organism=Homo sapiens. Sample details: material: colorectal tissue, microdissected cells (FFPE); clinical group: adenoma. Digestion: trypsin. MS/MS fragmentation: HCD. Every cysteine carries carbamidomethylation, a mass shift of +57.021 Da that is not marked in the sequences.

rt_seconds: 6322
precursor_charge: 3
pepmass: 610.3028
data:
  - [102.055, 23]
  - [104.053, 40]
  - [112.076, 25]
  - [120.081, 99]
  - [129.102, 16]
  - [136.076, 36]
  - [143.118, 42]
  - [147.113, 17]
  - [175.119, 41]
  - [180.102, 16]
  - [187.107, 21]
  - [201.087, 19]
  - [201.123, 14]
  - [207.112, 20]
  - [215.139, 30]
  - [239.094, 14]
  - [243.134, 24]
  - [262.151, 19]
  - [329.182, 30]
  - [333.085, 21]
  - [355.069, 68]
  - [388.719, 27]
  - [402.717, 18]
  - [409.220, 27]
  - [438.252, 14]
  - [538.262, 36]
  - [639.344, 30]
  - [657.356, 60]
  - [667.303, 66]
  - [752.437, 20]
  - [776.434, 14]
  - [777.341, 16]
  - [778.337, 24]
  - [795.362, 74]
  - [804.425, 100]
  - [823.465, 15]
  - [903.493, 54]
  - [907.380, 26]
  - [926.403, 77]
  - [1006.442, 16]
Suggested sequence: [Acetyl]-TAKGEKFVMQEEFSR - almost certain
PTMs: acetylation on the N-terminus | Molecular formula: C80H125N21O26S | Theoretical neutral mass: 1827.8825 Da | Mass error: +2.2 ppm | Intensity explained: 63% | Source protein: Protein disulfide-isomerase A3 (PDIA3, P30101) | Taxon: Homo sapiens | Observed mass: 1827.887 Da | Residues the ladder does not order: T1-K6
Marked peaks: immonium E at 102.055, immonium M at 104.053, immonium F at 120.081, y(1) at 175.119, a(2) at 187.107, y(2) at 262.151, b(6)++ at 329.182, b(7)++ at 402.717, y(3) at 409.220, y(4) at 538.262, b(6)-H2O at 639.344, b(6) at 657.356, y(5) at 667.303, a(7) at 776.434, y(6)-NH3 at 778.337, y(6) at 795.362, b(7) at 804.425, b(8) at 903.493, y(7) at 926.403